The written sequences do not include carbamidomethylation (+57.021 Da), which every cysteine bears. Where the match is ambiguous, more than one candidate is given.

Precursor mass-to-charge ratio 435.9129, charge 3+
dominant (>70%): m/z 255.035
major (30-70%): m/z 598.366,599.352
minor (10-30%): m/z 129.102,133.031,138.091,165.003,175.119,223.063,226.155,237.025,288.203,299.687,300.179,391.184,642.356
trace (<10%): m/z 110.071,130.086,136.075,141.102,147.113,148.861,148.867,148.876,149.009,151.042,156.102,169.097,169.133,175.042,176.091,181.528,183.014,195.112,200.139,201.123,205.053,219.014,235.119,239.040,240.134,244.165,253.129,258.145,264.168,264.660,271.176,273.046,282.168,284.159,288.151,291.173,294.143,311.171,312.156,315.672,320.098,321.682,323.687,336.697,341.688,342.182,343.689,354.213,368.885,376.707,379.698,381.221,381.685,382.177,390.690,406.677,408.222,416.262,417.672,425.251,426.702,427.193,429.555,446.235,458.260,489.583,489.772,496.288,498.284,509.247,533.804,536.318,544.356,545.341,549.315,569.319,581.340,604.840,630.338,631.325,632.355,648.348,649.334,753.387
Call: PAAAPKQPVGGGQK (confidence 99%)
Elemental formula: C57H96N18O17; Share of listed intensity explained: 19%; Cleavages seen: 12 of 13; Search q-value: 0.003; Organism: Homo sapiens; Order not fixed by the main ion series: none
Peak labels:
  129.102 y1-H2O
  130.086 y1-NH3
  138.091 y2++
  141.102 a2
  147.113 y1
  169.097 b2
  195.112 y4++
  240.134 b3
  258.145 y2-NH3
  311.171 b4
  321.682 y7++
  323.687 b7-H2O++
  381.221 b8++
  408.222 b5
  446.235 y5
  489.772 y10-NH3++
  498.284 y10++
  533.804 y11++
  536.318 b6
  569.319 y12++
  604.840 y13++
  642.356 y7
  753.387 y8-NH3

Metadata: Source organism: Homo sapiens. Recorded for this sample: strain: K562; material: whole cells; treatment: in vivo crosslinking with DSBSO; dose: 2 mM DSBSO; extract: DBCO bead affinity enrichment of crosslinked peptides, size exclusion fractionation; fraction: SEC fraction 10. The enzyme used for digestion was trypsin. Which instrument and fragmentation? Orbitrap Eclipse and HCD.